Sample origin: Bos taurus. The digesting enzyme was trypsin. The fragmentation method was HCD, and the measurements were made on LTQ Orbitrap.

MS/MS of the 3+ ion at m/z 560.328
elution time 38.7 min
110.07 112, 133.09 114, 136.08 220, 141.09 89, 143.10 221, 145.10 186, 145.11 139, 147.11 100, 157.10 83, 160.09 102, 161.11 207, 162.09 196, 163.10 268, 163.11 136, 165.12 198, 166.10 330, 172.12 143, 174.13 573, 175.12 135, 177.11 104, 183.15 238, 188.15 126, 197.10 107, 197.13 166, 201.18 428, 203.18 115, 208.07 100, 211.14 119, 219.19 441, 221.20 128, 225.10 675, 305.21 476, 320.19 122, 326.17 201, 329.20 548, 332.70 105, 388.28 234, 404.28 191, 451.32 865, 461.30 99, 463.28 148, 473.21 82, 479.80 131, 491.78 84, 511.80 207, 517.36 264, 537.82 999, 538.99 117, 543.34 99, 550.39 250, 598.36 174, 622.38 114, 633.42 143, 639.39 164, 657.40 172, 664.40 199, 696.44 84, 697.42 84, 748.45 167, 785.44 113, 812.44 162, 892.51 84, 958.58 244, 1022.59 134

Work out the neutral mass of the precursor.
1677.962 Da, obtained as 3 × (m/z − 1.00728).

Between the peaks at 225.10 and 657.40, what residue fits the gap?
The residue matching the gap of 432.30 is lysine (K) with an iTRAQ 8-plex tag, residue mass 432.30.

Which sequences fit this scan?
SHK[+304.2054]PLDM[+15.9949]VK[+304.2054] 0.99

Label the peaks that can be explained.
451.32	y1+
550.39	y2+
697.42	y3+
812.44	y4+
463.28	y5++
1022.59	y6+
511.80	y6++
225.10	b2+
657.40	b3+
329.20	b3++
491.78	b6++
633.42	y3-CH4SO+
748.45	y4-CH4SO+
958.58	y6-CH4SO+
479.80	y6-CH4SO++
639.39	b3-H2O+
320.19	b3-H2O++
197.10	a2+
538.99	precursor-CH4SO+++
326.17	internal-PLD
473.21	internal-PLDM[+15.9949]
110.07	imm H
305.21	cleaved tag

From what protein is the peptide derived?
Complement C4 (C4, P01030), residues 613 to 621; it is shared, with other genes numbering 1.

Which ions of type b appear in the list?
b2, b3 and b6.

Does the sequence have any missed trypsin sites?
Count: 0.

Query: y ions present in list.
y1, y2, y3, y4, y5 and y6.